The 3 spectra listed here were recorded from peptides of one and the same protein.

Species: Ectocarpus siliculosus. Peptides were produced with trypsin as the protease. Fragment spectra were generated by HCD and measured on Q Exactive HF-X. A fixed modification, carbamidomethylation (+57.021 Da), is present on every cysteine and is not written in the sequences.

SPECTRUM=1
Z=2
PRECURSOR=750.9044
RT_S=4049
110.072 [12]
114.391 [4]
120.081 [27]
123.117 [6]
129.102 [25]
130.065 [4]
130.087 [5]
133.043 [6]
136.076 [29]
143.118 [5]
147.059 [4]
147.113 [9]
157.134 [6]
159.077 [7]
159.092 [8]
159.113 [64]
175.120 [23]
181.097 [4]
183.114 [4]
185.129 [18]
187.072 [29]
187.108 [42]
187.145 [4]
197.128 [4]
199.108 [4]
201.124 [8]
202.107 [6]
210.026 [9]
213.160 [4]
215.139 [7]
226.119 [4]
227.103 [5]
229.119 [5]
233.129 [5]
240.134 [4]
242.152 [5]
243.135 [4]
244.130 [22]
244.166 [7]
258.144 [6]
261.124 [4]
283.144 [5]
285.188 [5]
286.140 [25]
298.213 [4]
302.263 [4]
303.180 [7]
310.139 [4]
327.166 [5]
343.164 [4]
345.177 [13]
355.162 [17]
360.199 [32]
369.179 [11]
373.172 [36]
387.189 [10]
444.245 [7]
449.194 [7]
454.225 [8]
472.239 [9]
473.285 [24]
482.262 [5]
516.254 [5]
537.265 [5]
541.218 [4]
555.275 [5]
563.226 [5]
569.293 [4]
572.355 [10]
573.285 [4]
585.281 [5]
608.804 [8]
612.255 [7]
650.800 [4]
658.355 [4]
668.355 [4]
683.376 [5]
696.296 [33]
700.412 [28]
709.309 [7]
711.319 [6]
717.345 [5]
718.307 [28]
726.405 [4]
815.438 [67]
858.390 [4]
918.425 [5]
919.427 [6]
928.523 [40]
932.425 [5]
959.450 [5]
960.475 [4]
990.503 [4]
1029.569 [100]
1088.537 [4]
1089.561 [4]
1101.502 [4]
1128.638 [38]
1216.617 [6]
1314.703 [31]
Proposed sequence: SVGEVTIDQVIGGAR
Posterior probability: 0.99
Fragment annotation: 175.12 -> y1, 303.18 -> y3, 360.20 -> y4, 473.29 -> y5, 572.36 -> y6, 700.41 -> y7, 815.44 -> y8, 928.52 -> y9, 1029.57 -> y10, 1128.64 -> y11, 1314.70 -> y13, 187.11 -> b2, 244.13 -> b3, 373.17 -> b4, 472.24 -> b5, 573.29 -> b6, 226.12 -> b3-H2O, 355.16 -> b4-H2O, 454.23 -> b5-H2O, 555.28 -> b6-H2O, 159.11 -> a2, 345.18 -> a4, 444.25 -> a5, 159.08 -> internal GE-CO, 183.11 -> internal VT-H2O, 187.07 -> internal GE, 187.15 -> internal TI-CO, 197.13 -> internal TI-H2O, 201.12 -> internal VT, 213.16 -> internal VI, 215.14 -> internal TI, 229.12 -> internal EV, 286.14 -> internal VGE, 343.16 -> internal DQV, 387.19 -> internal GEVT

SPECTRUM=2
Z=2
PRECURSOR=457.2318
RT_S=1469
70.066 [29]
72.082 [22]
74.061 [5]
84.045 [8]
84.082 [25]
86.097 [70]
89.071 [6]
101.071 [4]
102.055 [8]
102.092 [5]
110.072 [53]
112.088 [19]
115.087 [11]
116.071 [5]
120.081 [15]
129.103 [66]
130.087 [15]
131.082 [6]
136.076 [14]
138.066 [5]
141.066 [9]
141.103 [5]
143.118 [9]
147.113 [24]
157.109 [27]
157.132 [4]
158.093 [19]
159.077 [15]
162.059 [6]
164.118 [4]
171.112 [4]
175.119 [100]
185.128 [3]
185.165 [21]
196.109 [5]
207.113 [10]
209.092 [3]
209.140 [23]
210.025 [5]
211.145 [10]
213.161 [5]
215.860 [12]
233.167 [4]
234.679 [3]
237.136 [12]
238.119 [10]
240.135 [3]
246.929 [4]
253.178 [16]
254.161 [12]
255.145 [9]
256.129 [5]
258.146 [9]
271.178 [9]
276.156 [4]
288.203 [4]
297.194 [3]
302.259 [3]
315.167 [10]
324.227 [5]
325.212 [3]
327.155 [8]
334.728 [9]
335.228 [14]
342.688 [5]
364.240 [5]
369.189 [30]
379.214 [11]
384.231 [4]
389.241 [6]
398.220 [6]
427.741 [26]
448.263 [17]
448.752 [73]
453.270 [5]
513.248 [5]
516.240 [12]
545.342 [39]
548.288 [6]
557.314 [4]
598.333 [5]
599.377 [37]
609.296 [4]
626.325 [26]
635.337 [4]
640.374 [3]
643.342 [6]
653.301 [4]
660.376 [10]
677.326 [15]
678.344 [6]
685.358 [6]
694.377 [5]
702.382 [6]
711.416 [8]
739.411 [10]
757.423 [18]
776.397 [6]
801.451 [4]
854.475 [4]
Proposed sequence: HVEEMIR
Posterior probability: 0.99
Fragment annotation: 175.12 -> y1, 288.20 -> y2, 548.29 -> y4, 677.33 -> y5, 776.40 -> y6, 237.14 -> b2, 157.11 -> y1-H2O, 158.09 -> y1-NH3, 271.18 -> y2-NH3, 209.14 -> a2, 72.08 -> immonium V, 84.05 -> immonium E-H2O, 86.10 -> immonium L/I, 102.06 -> immonium E, 110.07 -> immonium H, 112.09 -> immonium R-NH3
Another precursor seems to contribute: RPDGSLIR (2+), giving 254.16 -> b2, 369.19 -> b3, 545.34 -> y5, 626.33 -> b6, 739.41 -> b7, 757.42 -> y7

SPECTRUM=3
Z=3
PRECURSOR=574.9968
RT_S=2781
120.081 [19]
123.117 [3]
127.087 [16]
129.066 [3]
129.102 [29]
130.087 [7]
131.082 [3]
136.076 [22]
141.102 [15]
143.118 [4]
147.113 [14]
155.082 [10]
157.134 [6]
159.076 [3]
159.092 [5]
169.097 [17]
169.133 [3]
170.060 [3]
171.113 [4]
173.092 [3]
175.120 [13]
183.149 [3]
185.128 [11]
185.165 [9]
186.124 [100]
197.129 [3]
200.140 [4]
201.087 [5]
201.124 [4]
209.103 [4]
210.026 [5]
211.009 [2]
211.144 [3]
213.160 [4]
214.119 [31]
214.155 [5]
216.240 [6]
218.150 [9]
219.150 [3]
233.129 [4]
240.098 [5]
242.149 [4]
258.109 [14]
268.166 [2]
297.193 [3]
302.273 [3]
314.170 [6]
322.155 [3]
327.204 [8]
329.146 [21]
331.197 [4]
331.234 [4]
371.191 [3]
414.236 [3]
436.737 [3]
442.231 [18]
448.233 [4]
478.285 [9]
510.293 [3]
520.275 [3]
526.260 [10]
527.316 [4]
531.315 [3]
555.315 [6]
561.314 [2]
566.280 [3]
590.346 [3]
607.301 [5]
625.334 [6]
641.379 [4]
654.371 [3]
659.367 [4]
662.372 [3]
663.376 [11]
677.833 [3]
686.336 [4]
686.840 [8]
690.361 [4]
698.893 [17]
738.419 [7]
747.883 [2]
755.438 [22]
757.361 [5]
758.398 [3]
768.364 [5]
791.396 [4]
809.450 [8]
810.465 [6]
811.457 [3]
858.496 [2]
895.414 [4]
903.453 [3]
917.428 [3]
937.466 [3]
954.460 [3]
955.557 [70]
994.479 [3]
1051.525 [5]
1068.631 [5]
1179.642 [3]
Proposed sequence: NVLAEQIPAKQAELAK
Posterior probability: 0.99
Fragment annotation: 147.11 -> y1, 218.15 -> y2, 331.23 -> y3, 531.32 -> y5, 659.37 -> y6, 858.50 -> y8, 955.56 -> y9, 478.29 -> y9++, 1068.63 -> y10, 663.38 -> y12++, 698.89 -> y13++, 755.44 -> y14++, 214.12 -> b2, 327.20 -> b3, 129.10 -> y1-H2O, 130.09 -> y1-NH3, 200.14 -> y2-H2O, 201.12 -> y2-NH3, 590.35 -> y11-NH3++, 654.37 -> y12-H2O++, 186.12 -> a2, 297.19 -> internal PAK, 314.17 -> internal LAE, 329.15 -> internal AEQ, 371.19 -> internal EQI, 442.23 -> internal LAEQ, 625.33 -> internal PAKQAE

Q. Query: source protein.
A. Citrate synthase (Esi_0292_0040, D8LKC6).

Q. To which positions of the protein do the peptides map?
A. NVLAEQIPAKQAELAK (31-46), SVGEVTIDQVIGGAR (55-69), HVEEMIR (146-152).

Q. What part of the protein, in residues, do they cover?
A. Coverage 20% (38/194 residues).